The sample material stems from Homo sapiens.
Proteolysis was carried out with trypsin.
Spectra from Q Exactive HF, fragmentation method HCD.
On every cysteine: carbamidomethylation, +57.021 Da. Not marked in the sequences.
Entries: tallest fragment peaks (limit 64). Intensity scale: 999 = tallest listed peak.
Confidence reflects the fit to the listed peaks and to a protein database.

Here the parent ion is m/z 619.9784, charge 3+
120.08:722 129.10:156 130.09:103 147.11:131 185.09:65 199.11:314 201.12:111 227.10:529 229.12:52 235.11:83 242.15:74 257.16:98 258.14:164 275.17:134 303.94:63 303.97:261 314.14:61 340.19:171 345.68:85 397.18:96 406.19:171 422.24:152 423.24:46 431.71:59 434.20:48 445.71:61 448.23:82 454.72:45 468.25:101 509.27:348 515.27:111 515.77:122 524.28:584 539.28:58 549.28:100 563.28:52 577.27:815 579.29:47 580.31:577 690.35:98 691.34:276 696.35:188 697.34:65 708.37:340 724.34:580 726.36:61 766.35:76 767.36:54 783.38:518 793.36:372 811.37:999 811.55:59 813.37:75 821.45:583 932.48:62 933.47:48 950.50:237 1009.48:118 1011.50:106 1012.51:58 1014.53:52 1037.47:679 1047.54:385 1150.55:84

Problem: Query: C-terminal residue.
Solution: K = lysine.

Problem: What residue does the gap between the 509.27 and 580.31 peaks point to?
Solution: The residue matching the gap of 71.04 is alanine (A), residue mass 71.04.

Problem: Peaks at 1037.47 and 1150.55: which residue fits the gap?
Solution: The gap amounts to 113.08; the matching residue is leucine or isoleucine (L/I) at residue mass 113.08.

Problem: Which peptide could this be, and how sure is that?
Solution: RFGSEFSPELQASFQK
Confidence in the match: almost certain, 99%

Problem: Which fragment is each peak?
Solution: 147.11 (y1+), 275.17 (y2+), 422.24 (y3+), 509.27 (y4+), 580.31 (y5+), 708.37 (y6+), 821.45 (y7+), 1047.54 (y9+), 524.28 (y9++), 448.23 (b4+), 577.27 (b5+), 724.34 (b6+), 811.37 (b7+), 406.19 (b7++), 454.72 (b8++), 1037.47 (b9+), 1150.55 (b10+), 129.10 (y1-H2O+), 130.09 (y1-NH3+), 257.16 (y2-H2O+), 258.14 (y2-NH3+), 563.28 (y5-NH3+), 690.35 (y6-H2O+), 691.34 (y6-NH3+), 345.68 (y6-H2O++), 932.48 (y8-H2O+), 933.47 (y8-NH3+), 515.27 (y9-H2O++), 515.77 (y9-NH3++), 697.34 (y12-NH3++), 793.36 (b7-H2O+), 397.18 (b7-H2O++), 445.71 (b8-H2O++), 783.38 (b14-H2O++), 549.28 (a5+), 696.35 (a6+), 1009.48 (a9+), 185.09 (SP internal), 199.11 (PE-CO internal), 227.10 (PE internal), 235.11 (FS internal), 242.15 (LQ internal), 314.14 (SPE internal), 340.19 (PEL internal), 434.20 (QASF internal), 468.25 (PELQ internal), 539.28 (PELQA internal), 120.08 (immonium F)

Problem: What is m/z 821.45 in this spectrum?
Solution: The signal at m/z 821.45 is annotated y7+: the last 7 residues (LQASFQK), charge 1+.